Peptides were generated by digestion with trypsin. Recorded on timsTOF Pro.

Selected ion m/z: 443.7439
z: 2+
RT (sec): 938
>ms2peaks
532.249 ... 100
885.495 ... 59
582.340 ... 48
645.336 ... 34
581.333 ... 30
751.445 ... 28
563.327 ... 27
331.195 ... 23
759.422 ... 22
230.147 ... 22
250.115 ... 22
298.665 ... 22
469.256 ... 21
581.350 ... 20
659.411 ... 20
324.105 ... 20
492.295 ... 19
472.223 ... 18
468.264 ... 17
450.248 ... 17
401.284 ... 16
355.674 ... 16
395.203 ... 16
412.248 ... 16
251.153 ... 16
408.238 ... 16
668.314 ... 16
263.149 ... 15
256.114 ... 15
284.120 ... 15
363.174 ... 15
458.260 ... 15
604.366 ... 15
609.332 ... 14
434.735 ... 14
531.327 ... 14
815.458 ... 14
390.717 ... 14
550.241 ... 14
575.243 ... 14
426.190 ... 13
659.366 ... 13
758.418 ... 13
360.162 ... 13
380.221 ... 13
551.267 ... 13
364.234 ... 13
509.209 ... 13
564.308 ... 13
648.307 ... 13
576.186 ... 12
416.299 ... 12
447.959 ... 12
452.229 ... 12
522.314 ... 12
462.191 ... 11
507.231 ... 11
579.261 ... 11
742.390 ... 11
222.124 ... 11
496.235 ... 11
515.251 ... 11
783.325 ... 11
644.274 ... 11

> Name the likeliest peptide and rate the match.
AGLLHM(+15.99)TK, very high

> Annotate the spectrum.
y3 = 395.203, y4 = 532.249, y5 = 645.336, y6 = 758.418, y7 = 815.458, b5 = 492.295, y2-H2O = 230.147, y3-CH4SO = 331.195, y7-CH4SO = 751.445, precursor-H2O++ = 434.735

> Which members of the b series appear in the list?
b5.